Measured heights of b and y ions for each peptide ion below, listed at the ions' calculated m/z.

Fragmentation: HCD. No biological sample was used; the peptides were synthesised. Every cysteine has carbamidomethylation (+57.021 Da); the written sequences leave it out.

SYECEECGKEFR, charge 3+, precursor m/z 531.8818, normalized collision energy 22
175.119 2 (y1+)
251.103 27 (b2+)
322.187 3 (y2+)
380.145 4 (b3+)
398.692 2 (y6++)
463.213 3 (y7++)
527.735 10 (y8++)
607.750 34 (y9++)
672.271 100 (y10++)
753.803 5 (y11++)

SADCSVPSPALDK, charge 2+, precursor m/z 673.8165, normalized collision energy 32
147.113 2 (y1+)
159.076 11 (b2+)
262.140 6 (y2+)
274.103 14 (b3+)
364.203 1 (y7++)
375.224 5 (y3+)
413.737 1 (y8++)
434.134 3 (b4+)
446.261 1 (y4+)
521.166 3 (b5+)
537.268 1 (y10++)
543.314 34 (y5+)
620.234 2 (b6+)
630.346 7 (y6+)
727.398 100 (y7+)
826.467 10 (y8+)
913.499 13 (y9+)
1073.530 4 (y10+)
1188.557 3 (y11+)

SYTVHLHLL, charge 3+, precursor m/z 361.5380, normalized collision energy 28
132.102 89 (y1+)
245.186 50 (y2+)
251.103 24 (b2+)
316.698 93 (y5++)
366.232 36 (y6++)
382.245 100 (y3+)
416.756 79 (y7++)
495.329 42 (y4+)
498.287 31 (y8++)
632.388 93 (y5+)
731.456 21 (y6+)
832.504 13 (y7+)
838.421 9 (b7+)

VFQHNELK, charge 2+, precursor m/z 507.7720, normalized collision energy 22
147.113 25 (y1+)
247.144 43 (b2+)
260.197 53 (y2+)
375.203 13 (b3+)
384.704 29 (y6++)
458.238 100 (y7++)
503.282 22 (y4+)
512.262 11 (b4+)
626.305 6 (b5+)
640.341 58 (y5+)
755.347 54 (b6+)
768.400 86 (y6+)
868.431 37 (b7+)
915.468 11 (y7+)

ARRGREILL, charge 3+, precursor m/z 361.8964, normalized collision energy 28
132.102 100 (y1+)
192.627 9 (b3++)
245.186 18 (y2+)
299.188 51 (b5++)
363.710 47 (b6++)
420.252 37 (b7++)
428.772 8 (y7++)
476.794 34 (b8++)
700.435 7 (y6+)